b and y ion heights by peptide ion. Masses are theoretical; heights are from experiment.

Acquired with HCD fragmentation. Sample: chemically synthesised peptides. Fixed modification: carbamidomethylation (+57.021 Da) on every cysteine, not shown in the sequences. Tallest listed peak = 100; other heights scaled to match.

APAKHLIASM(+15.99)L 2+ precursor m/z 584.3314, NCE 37
132.102 24 y1
169.097 79 b2
240.134 33 b3
279.137 93 y2
309.690 19 b6^2
366.169 41 y3
366.232 47 b7^2
368.229 35 b4
401.750 27 b8^2
437.206 13 y4
445.266 33 b9^2
505.288 24 b5
518.784 11 b10^2
548.813 6 y10^2
550.291 5 y5
618.372 100 b6
663.375 5 y6
731.456 67 b7
802.493 32 b8
889.525 20 b9
928.528 2 y8
999.566 6 y9
1036.561 4 b10

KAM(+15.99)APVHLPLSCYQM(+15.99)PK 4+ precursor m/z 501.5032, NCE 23
147.113 3 y1
244.166 13 y2
260.133 4 y4^2
321.181 2 b9^3
341.665 13 y5^2
347.175 1 b3
358.876 2 b10^3
376.200 12 b7^2
387.886 6 b11^3
391.201 22 y3
418.212 2 b4
421.680 23 y6^2
432.742 44 b8^2
465.196 8 y7^2
481.268 47 b9^2
519.260 71 y4
537.810 100 b10^2
570.265 1 y9^2
581.326 53 b11^2
587.282 4 b15^3
614.333 2 b6
619.633 1 b16^3
626.807 1 y10^2
661.341 64 b12^2
682.323 86 y5
742.873 7 b13^2
751.392 4 b7
806.902 4 b14^2
842.354 21 y6
864.476 16 b8
929.386 6 y7

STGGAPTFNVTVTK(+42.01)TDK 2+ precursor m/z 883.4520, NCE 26
147.113 1 y1
189.087 4 b2
262.140 3 y2
303.130 6 b4
363.187 7 y3
374.167 26 b5
471.220 1 b6
533.293 7 y4
572.267 3 b7
634.341 21 y5
696.872 100 y12^2
719.336 4 b8
732.391 8 y13^2
733.409 7 y6
789.412 8 y15^2
834.457 34 y7
932.447 3 b10
933.525 10 y8
1047.568 23 y9
1194.636 15 y10
1295.684 9 y11
1392.737 77 y12
1577.817 3 y15

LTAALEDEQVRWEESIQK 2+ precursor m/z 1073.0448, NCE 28
275.171 100 y2
357.213 50 b4
475.287 100 y4
604.330 50 y5
965.979 50 y16^2

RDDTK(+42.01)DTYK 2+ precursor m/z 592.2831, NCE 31
147.113 80 y1
310.176 43 y2
387.162 33 b3
411.224 44 y3
437.699 12 b7^2
488.210 8 b4
658.315 14 b5
773.342 100 b6
797.404 12 y6
874.390 75 b7
1027.458 8 y8
1037.453 60 b8

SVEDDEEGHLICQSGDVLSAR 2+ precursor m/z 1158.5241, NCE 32
175.119 24 y1
187.108 7 b2
246.156 9 y2
316.150 4 b3
333.188 28 y3
431.177 4 b4
446.272 15 y4
545.341 56 y5
546.204 4 b5
660.367 7 y6
717.389 18 y7
728.372 13 y13^2
756.883 7 y14^2
804.421 29 y8
821.404 7 y15^2
861.311 7 b8
885.926 9 y16^2
932.480 21 y9
943.439 16 y17^2
992.434 4 b18^2
998.370 51 b9
1000.953 12 y18^2
1065.474 13 y19^2
1092.510 100 y10
1111.454 41 b10
1205.594 74 y11
1224.538 26 b11
1318.678 59 y12
1384.568 6 b12
1455.737 18 y13
1512.759 18 y14
1771.708 7 b16
1870.776 3 b17